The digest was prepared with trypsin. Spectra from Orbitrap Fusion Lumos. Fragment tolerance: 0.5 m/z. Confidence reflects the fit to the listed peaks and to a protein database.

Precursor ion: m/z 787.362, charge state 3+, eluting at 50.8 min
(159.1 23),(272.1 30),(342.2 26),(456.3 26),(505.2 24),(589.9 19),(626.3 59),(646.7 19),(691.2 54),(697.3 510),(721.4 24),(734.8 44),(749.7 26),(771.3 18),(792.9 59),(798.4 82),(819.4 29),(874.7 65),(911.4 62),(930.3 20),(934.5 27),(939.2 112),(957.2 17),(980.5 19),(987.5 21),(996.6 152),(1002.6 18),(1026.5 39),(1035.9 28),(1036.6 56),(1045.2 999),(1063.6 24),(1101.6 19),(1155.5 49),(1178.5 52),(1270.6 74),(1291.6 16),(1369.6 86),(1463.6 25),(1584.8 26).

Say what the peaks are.
y4 626.3; y6 +GD 798.4; y7 +L 911.4; y8 +D 1026.5; y9 +E 1155.5; y10 +D 1270.6; y11 +V 1369.6; y13 +SK 1584.8; y13^2+ 792.9; y14^2+ +Y 874.7; y15^2+ +E 939.2; y16^2+ +D 996.6; y17^2+ +P 1045.2; y17^3+ 697.3; y18^3+ +I 734.8; b2 +SA 159.1; b3 +I 272.1; y16-H2O^2+ 987.5

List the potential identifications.
SAIPDEYSKVDEDLGDYC(+57.02)KR - 99%

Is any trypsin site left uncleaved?
Count: 2. Location: after K9 and K19.

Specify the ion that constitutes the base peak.
Identity of m/z 1045.2: y17^2+ - the last 17 residues (PDEYSKVDEDLGDYCKR), charge 2+.

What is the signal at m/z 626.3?
Ion: y4. m/z: 626.3. Corresponds to the last 4 residues (YCKR), charge 1+.

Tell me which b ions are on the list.
b2 and b3.